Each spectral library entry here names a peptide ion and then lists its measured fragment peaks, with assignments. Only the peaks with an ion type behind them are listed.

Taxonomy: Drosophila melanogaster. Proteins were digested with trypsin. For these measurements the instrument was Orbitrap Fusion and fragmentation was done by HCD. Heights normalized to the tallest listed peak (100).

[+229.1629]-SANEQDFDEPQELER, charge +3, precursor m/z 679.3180
120.081=98 <imm(F)>
158.092=5 <y1-17>
175.119=38 <y1>
198.123=5 <int. PQ-28>
226.082=7 <int. NE-18>
226.118=19 <int. PQ>
227.066=8 <int. DE-18>
230.170=22 <tag ion>
235.107=20 <int. DF-28>
240.097=7 <int. EQ-18>
244.092=7 <int. NE>
245.076=8 <int. DE>
258.108=10 <int. EQ>
263.102=14 <int. DF>
287.134=4 <y2-17>
304.161=10 <y2>
317.201=17 <b1>
337.150=8 <int. EPQ-18>
355.161=20 <int. EPQ>
360.244=8 <a2>
386.203=10 <y6^2>
388.239=33 <b2>
417.245=17 <y3>
468.244=6 <int. PQEL>
474.287=9 <a3>
502.282=69 <b3>
528.278=4 <y4-18>
546.287=16 <y4>
603.329=19 <a4>
613.314=5 <b4-18>
614.297=6 <b4-17>
631.324=46 <b4>
657.319=11 <y5-17>
674.346=20 <y5>
731.388=7 <a5>
754.372=6 <y6-17>
759.383=14 <b5>
771.398=100 <y6>
857.383=13 <b6-17>
874.409=57 <b6>
882.430=14 <y7-18>
900.441=25 <y7>
1015.467=29 <y8>
1119.475=4 <b8-17>
1136.504=11 <b8>
1162.535=9 <y9>
1265.543=4 <b9>
1277.561=9 <y10>
Certainty: 99%

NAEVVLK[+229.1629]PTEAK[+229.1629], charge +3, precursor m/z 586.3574
158.092=11 <a2>
169.060=3 <b2-17>
171.112=1 <int. PT-28>
186.087=18 <b2>
199.107=2 <int. PT>
201.086=2 <int. AE>
201.123=2 <int. EV-28>
229.118=2 <int. EV>
230.170=48 <tag ion>
297.118=1 <b3-18>
298.103=3 <b3-17>
315.129=14 <b3>
359.249=2 <y1-17>
376.275=100 <y1>
397.171=1 <b4-17>
414.198=4 <b4>
447.312=6 <y2>
471.349=6 <int. LK[+229.1629]>
566.360=6 <y6^2>
568.401=16 <int. LK[+229.1629]P>
570.417=8 <int. VLK[+229.1629]>
576.355=4 <y3>
622.901=4 <y7^2>
669.486=4 <int. VVLK[+229.1629]>
672.435=5 <y8^2>
677.402=3 <y4>
721.971=2 <y9^2>
756.442=1 <y5-18>
774.455=32 <y5>
Certainty: 99%

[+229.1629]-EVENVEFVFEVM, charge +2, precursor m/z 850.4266
120.081=83 <imm(F)>
150.058=9 <y1>
219.149=6 <int. FV-28>
230.170=7 <tag ion>
247.144=17 <int. FV>
249.124=7 <y2>
277.118=16 <int. EF>
587.326=9 <b3>
701.366=54 <b4>
800.431=31 <b5>
901.483=10 <a6>
929.477=100 <b6>
1048.549=6 <a7>
1076.544=55 <b7>
1095.529=6 <y9-18>
1175.621=7 <b8>
Certainty: 99%